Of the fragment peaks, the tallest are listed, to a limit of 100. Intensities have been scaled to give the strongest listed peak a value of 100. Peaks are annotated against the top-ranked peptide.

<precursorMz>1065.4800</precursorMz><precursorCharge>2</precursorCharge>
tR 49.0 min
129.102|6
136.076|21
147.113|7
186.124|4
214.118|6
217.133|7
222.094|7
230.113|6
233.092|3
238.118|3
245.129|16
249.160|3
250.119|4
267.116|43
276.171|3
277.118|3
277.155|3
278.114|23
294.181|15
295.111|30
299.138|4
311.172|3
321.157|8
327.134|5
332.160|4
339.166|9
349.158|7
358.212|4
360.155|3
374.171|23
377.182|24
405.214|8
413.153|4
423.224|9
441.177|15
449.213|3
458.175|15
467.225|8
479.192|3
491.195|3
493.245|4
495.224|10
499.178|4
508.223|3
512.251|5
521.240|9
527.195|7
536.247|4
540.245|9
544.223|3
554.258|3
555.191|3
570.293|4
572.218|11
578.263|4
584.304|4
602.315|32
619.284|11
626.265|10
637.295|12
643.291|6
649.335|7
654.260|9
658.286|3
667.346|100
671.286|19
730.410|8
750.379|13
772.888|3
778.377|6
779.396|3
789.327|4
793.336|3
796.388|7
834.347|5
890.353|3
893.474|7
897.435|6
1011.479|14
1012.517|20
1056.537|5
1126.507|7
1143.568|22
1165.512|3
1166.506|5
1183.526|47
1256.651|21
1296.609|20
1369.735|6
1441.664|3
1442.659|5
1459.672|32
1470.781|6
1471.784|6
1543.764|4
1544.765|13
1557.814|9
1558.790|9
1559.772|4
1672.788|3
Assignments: y(1)-H2O at 129.10; imm. Y at 136.08; y(1) at 147.11; int NV-CO at 186.12; int NV at 214.12; int PF-CO at 217.13; int PF at 245.13; int YN-CO at 250.12; a(2) at 267.12; y(2)-H2O at 276.17; int FE at 277.12; y(2)-NH3 at 277.16; int YN at 278.11; y(2) at 294.18; b(2) at 295.11; int YY-CO at 299.14; int YY at 327.13; int EPF at 374.17; int YNV at 377.18; y(3)-H2O at 405.21; y(3) at 423.22; int YYN at 441.18; b(3) at 458.18; int PFEF at 521.24; int YYNV at 540.25; a(4) at 544.22; b(4)-NH3 at 555.19; y(4) at 570.29; b(4) at 572.22; a(5) at 643.29; y(5)-H2O at 649.34; b(5)-NH3 at 654.26; y(5) at 667.35; b(5) at 671.29; y(6)-H2O at 778.38; y(6) at 796.39; b(6) at 834.35; y(7) at 897.44; y(8) at 1011.48; y(9) at 1126.51; y(10)-H2O at 1165.51; y(10)-NH3 at 1166.51; y(10) at 1183.53; y(11) at 1296.61; y(12)-H2O at 1441.66; y(12)-NH3 at 1442.66; y(12) at 1459.67; y(14) at 1672.79
Call: MYYNVYIGDNTEPFEFK - confident
Matched intensity: 64%
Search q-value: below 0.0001
Order taken from the database: M1-Y2

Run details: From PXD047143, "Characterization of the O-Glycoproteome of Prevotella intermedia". The sample was obtained from Prevotella intermedia ATCC 25611 = DSM 20706. Recorded for this sample: strain: ATCC 25611. The digest was prepared with trypsin. For these measurements the instrument was Orbitrap Fusion Lumos.